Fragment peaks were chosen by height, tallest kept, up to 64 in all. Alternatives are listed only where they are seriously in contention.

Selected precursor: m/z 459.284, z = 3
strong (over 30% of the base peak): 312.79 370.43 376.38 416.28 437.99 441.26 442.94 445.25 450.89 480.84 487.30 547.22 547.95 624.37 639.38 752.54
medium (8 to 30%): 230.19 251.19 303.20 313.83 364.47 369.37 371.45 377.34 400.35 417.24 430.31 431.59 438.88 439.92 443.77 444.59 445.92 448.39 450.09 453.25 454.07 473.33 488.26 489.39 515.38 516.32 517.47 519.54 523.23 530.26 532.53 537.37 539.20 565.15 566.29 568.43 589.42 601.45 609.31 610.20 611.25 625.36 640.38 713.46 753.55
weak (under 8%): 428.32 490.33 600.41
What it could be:
1. [TMT6plex]-LGPAALHALGAR	0.99
Modifications: a TMT 6/10/11-plex tag on the N-terminus
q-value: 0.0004
Protein: ATPase family gene 2 protein homolog B (AFG2B, Q9BVQ7)
Position in protein: 31-42
Species: Homo sapiens
Precursor neutral mass: 1374.830 Da
Fragment assignments:
y3+ 303.20
y6++ 312.79
y7++ 369.37
b2+ 400.35
y4+ 416.28
y4+ isotope 417.24
b7++ 445.25
b8++ 480.84
y5+ 487.30
y5+ isotope 488.26
b9++ 537.37
b4+ 568.43
b11++ 601.45
y6+ 624.37
y6+ isotope 625.36
b5+ 639.38
b5+ isotope 640.38
b6+ 752.54
b6+ isotope 753.55

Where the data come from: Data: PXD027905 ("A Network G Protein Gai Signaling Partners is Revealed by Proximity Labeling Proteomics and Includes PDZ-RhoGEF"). Biological source: Homo sapiens. Proteins were digested with trypsin. MS instrument: Orbitrap Fusion | fragmentation: CID. Fragments were measured at unit resolution, so match them within 0.5 m/z.